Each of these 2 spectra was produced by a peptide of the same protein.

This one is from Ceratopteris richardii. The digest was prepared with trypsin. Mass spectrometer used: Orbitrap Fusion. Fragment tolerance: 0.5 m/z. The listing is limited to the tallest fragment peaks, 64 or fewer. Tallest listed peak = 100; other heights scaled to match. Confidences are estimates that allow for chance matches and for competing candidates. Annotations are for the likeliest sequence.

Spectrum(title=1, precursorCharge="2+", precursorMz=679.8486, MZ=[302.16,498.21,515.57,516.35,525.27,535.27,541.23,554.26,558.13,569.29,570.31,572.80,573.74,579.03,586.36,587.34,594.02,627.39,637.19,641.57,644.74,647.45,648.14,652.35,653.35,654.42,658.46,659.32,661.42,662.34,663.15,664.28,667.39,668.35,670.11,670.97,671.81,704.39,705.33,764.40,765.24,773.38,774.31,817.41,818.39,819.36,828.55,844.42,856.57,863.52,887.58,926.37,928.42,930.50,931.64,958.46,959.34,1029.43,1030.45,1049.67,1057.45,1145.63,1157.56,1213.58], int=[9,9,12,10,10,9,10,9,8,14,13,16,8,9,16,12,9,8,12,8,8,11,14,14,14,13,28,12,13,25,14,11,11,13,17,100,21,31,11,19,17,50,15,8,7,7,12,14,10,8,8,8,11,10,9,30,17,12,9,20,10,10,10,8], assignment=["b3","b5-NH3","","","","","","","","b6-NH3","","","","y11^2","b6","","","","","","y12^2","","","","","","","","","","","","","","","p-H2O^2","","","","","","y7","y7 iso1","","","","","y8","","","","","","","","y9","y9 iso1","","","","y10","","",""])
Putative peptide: AMVVNAPWQGASK
Estimated probability: 0.99

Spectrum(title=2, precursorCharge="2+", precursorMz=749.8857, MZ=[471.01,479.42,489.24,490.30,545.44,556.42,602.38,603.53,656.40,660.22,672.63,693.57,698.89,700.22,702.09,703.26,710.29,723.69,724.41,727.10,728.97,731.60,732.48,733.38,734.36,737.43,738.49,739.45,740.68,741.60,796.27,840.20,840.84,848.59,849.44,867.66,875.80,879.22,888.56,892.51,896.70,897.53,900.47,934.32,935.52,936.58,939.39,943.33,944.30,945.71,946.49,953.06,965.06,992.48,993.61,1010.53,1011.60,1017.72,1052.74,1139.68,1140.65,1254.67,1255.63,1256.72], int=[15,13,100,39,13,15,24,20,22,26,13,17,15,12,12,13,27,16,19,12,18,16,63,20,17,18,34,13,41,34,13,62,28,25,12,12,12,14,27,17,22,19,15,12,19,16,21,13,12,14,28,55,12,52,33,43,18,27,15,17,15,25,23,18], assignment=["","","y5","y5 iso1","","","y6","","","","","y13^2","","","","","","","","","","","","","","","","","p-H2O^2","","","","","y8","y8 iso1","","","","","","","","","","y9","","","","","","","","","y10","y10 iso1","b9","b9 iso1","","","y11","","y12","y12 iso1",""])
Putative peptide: IMDFGSVFLPSASK
Estimated probability: 0.99

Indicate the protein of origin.
Ribonuclease (KP509_26G032900, A0A8T2RM75).

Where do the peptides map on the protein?
IMDFGSVFLPSASK (476-489), AMVVNAPWQGASK (806-818).

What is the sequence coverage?
Coverage: 27 of 988 residues, 3%.